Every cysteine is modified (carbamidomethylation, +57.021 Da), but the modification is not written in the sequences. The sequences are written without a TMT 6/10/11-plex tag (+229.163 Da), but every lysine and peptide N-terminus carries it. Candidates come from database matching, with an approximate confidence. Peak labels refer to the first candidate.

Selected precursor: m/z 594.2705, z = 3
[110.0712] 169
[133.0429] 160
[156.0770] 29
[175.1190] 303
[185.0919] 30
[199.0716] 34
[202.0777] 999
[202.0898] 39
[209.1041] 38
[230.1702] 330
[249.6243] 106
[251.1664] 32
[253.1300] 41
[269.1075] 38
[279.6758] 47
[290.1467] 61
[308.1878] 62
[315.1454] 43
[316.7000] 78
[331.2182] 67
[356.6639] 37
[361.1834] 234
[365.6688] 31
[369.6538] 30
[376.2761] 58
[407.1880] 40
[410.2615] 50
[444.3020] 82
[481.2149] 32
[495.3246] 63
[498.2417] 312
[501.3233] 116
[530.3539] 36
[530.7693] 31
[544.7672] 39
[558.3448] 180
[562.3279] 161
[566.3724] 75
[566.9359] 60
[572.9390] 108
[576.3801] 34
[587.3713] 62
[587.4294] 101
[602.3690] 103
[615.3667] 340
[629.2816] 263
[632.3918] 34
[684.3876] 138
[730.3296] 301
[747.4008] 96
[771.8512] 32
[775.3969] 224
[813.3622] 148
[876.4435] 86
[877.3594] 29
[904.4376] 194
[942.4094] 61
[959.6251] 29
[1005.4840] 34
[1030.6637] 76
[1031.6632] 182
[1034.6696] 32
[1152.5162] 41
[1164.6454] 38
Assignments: [(110.0712, "Imm-H"), (133.0429, "Imm-C(cam)"), (175.1190, "y(1)+"), (209.1041, "internal HA"), (230.1702, "tag ion"), (249.6243, "y(4)++"), (269.1075, "internal MH"), (290.1467, "y(2)+"), (315.1454, "y(5)++"), (331.2182, "b(1)+"), (356.6639, "y(6)-H2O++"), (361.1834, "y(3)+"), (365.6688, "y(6)++"), (444.3020, "b(2)+"), (481.2149, "y(4)-NH3+"), (498.2417, "y(4)+"), (501.3233, "b(3)+"), (530.3539, "a(4)+"), (558.3448, "b(4)+"), (572.9390, "parent-CH4SO+++"), (587.3713, "a(5)+"), (615.3667, "b(5)+"), (629.2816, "y(5)+"), (730.3296, "y(6)+"), (747.4008, "a(6)+"), (775.3969, "b(6)+"), (813.3622, "y(7)-CH4SO+"), (876.4435, "a(7)+"), (877.3594, "y(7)+"), (904.4376, "b(7)+"), (942.4094, "y(8)-CH4SO+"), (1152.5162, "b(9)+")]
Peptide call: TLGGGCEM[Oxidation]TMHADR
Match confidence: 0.99
PTMs: oxidation on M8 | Calculated monoisotopic mass: 1779.7905 Da | Intensity explained: 60% | Bonds covered: 13 of 13 | Cleavage: one end was not made by the enzyme

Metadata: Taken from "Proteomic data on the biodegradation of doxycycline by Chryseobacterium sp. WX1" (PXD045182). The sample under study is from Chryseobacterium sp. P567. The sample: strain: WX1; material: cells; time: 24 h; medium: doxycycline degradation medium. The sample was digested using trypsin. Instrument = Orbitrap Exploris 480; fragmentation = HCD.